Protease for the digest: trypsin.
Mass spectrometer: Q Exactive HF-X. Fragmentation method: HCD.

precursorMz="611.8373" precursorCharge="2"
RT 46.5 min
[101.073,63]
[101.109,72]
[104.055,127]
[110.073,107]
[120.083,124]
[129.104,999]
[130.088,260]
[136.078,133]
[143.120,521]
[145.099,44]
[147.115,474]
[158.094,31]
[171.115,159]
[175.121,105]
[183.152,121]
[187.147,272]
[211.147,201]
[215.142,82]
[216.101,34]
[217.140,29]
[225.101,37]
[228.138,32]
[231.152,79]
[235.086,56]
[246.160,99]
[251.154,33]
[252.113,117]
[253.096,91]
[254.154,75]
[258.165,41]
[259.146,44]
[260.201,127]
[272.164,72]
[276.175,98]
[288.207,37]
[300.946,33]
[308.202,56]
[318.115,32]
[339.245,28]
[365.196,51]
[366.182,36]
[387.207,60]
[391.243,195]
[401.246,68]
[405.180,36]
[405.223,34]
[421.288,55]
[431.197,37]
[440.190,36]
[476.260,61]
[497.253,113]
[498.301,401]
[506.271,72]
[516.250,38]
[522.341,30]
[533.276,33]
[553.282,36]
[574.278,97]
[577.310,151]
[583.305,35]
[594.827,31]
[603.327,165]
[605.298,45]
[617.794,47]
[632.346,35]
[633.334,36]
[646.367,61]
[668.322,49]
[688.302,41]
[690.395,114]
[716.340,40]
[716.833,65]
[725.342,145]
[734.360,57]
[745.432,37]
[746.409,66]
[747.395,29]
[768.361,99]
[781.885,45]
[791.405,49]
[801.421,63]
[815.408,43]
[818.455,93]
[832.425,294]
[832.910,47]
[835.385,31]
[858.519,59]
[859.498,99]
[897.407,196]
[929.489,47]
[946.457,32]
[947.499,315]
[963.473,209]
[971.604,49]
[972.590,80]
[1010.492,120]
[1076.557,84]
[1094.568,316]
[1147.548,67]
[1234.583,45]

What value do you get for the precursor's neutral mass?
That works out to 1221.660 Da: (m/z − 1.00728) × 2.

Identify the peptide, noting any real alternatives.
KFEQIADMIK (confident, 99%)

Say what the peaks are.
101.073 is immonium Q; 101.109 is a1; 104.055 is immonium M; 120.083 is immonium F; 129.104 is y1-H2O; 130.088 is y1-NH3; 147.115 is y1; 258.165 is b2-H2O; 259.146 is b2-NH3; 260.201 is y2; 276.175 is b2; 318.115 is internal ADM; 387.207 is b3-H2O; 391.243 is y3; 405.180 is internal FEQ; 405.223 is b3; 506.271 is y4; 516.250 is b4-NH3; 533.276 is b4; 577.310 is y5; 603.327 is precursor-NH3++; 646.367 is b5; 690.395 is y6; 801.421 is y7-NH3; 815.408 is b7-NH3; 818.455 is y7; 832.425 is b7; 929.489 is y8-H2O; 947.499 is y8; 963.473 is b8; 1076.557 is b9; 1094.568 is y9
Likely interfering peptide: GITINTSHIEYETEAR/3 at m/z 611.98, with 171.115 is b2; 175.121 is y1; 246.160 is y2; 272.164 is b3; 605.298 is y5; 768.361 is y6; 897.407 is y7; 1010.492 is y8; 1147.548 is y9; 1234.583 is y10